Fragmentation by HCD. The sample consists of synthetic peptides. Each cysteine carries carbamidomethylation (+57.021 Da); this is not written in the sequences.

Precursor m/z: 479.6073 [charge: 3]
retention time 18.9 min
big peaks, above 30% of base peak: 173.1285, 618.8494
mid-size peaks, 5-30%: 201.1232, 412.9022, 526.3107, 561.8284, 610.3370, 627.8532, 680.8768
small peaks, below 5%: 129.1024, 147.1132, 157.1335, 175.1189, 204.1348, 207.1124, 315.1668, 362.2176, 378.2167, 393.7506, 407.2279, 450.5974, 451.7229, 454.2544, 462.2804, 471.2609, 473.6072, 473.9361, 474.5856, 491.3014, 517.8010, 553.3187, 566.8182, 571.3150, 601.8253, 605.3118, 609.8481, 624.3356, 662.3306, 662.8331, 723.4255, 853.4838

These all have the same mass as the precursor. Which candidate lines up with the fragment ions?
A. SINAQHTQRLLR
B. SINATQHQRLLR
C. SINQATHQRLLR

The answer is A. Matched fragment ions of the b and y series: 8 for A, 6 for B and 6 for C.

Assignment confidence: 0.99
Peak identities:
y1 175.1189
y6++ 393.7506
y7++ 462.2804
y8++ 526.3107
y9++ 561.8284
y10++ 618.8494
y10+++ 412.9022
y11+++ 450.5974
b2 201.1232
b3 315.1668
y8-NH3++ 517.8010
y9-NH3++ 553.3187
y10-H2O++ 609.8481
y10-NH3++ 610.3370
a2 173.1285
parent-H2O+++ 473.6072
parent-NH3+++ 473.9361